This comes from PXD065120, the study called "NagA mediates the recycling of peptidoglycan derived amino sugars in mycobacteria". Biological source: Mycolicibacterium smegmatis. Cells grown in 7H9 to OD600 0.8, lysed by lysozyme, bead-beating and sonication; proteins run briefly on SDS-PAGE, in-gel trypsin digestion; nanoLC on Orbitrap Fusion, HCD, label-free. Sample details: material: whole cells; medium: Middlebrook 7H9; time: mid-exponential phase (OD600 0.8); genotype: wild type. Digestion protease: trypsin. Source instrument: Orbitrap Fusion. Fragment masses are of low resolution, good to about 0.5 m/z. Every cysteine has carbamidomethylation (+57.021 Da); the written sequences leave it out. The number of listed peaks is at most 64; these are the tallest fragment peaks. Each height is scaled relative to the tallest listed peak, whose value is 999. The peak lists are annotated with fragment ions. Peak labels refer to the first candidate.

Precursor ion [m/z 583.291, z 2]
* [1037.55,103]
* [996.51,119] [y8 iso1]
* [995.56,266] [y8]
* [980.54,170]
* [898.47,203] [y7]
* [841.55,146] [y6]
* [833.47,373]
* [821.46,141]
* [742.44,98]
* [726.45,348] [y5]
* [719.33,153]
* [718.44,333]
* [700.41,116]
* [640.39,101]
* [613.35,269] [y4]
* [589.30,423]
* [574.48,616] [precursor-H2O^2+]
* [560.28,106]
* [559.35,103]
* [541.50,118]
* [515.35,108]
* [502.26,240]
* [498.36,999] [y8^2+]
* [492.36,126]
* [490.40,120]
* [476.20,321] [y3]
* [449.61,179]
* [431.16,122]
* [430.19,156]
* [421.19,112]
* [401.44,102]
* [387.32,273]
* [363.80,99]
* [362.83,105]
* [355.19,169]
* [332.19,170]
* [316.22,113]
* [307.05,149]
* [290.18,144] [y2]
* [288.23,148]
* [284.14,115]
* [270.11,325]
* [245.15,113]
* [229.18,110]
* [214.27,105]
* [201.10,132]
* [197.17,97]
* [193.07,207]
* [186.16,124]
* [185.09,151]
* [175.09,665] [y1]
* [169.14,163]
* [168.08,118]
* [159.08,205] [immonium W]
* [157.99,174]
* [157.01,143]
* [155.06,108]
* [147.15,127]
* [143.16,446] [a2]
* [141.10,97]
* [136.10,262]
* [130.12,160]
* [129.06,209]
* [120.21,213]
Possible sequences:
  GLPGDLHWDR | almost certain
Modifications: none
Molecular formula: C52H76N16O15
Share of listed intensity explained: 37%